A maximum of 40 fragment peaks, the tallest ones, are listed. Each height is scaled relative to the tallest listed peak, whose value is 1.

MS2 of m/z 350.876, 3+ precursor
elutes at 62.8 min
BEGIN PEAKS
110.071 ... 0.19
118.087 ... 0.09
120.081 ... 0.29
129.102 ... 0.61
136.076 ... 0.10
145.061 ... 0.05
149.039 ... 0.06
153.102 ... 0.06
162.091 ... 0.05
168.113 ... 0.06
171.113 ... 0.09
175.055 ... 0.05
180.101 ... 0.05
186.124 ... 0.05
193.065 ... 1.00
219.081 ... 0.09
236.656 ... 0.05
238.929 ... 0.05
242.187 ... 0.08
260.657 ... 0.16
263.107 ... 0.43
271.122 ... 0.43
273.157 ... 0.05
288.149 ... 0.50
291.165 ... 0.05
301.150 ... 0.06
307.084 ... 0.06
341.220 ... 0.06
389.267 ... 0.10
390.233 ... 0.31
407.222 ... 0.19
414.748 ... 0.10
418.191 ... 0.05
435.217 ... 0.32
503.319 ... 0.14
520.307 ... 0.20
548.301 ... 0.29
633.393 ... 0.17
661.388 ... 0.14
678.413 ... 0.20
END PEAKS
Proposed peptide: MRFLIKGSV (0.99)
PTMs: none
Molecular formula: C48H83N13O11S
Matched intensity: 48%
Bond coverage: 5 of 8
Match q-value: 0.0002
Source protein: MICOS complex subunit MIC13 (MICOS13, Q5XKP0)
Species: Homo sapiens
Precursor neutral mass: 1049.606 Da
Residues the ladder does not order: M1-R2, K6-S8
Labelled peaks: {"b2": 288.149, "b2-NH3": 271.122, "b3": 435.217, "y4": 390.233, "F immonium": 120.081, "b4": 548.301, "a4": 520.307, "a3": 407.222, "a5": 633.393, "y5": 503.319, "b5": 661.388, "b7-H2O²⁺": 414.748, "y1": 118.087, "IK internal": 242.187, "b3-NH3": 418.191, "KG internal": 186.124, "GS internal": 145.061, "KGS internal": 273.157}

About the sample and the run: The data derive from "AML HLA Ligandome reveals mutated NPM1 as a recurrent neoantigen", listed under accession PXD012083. The sample is from Homo sapiens. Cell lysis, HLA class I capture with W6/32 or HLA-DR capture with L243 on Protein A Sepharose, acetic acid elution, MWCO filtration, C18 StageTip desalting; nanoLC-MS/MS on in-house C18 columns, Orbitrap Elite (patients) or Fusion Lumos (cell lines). Sample details: clinical group: acute myeloid leukemia; extract: HLA-bound peptides (immunoprecipitation). Digestion enzyme: none used. Fragmentation mode: HCD.